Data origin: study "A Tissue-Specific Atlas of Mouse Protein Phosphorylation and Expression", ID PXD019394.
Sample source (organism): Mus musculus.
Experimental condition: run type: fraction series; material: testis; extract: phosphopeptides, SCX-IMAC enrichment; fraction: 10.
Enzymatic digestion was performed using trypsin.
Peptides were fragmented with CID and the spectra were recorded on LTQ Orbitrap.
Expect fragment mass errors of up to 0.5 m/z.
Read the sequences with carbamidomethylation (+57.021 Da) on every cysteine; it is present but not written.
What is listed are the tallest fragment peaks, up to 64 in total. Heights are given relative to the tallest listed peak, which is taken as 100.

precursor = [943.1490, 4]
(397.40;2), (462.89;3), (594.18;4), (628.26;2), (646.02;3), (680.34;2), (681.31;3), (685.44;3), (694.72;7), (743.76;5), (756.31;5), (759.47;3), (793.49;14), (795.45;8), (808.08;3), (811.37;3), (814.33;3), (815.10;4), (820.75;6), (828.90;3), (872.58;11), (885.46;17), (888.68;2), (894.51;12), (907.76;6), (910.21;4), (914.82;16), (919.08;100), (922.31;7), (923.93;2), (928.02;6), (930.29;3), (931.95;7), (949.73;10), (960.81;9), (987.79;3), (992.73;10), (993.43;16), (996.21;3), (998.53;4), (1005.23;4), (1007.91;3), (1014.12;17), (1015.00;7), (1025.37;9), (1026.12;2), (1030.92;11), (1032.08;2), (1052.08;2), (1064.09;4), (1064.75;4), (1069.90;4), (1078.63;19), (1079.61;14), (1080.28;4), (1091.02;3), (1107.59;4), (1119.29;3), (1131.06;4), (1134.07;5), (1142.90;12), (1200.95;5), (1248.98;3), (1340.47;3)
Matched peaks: 795.45 [y7] | 949.73 [y17^2] | 1014.12 [y18^2 +E] | 1078.63 [y19^2 +E] | 1142.90 [y20^2 +E] | 993.43 [y25^3] | 1030.92 [y26^3 +I] | 680.34 [b6] | 793.49 [b7 +I] | 872.58 [b14^2] | 960.81 [y25-98^3] | 919.08 [parent-98^4]
Candidate peptides:
* NHTPMVINS[Phospho]DT[Phospho]DEEEEEEEEEVSAALTLAHLK: 40%
* NHT[Phospho]PMVINS[Phospho]DTDEEEEEEEEEVSAALTLAHLK: 15%
* NHTPMVINS[Phospho]DTDEEEEEEEEEVS[Phospho]AALTLAHLK: 15%
* NHT[Phospho]PMVINSDT[Phospho]DEEEEEEEEEVSAALTLAHLK: 5%
* none of these: 25%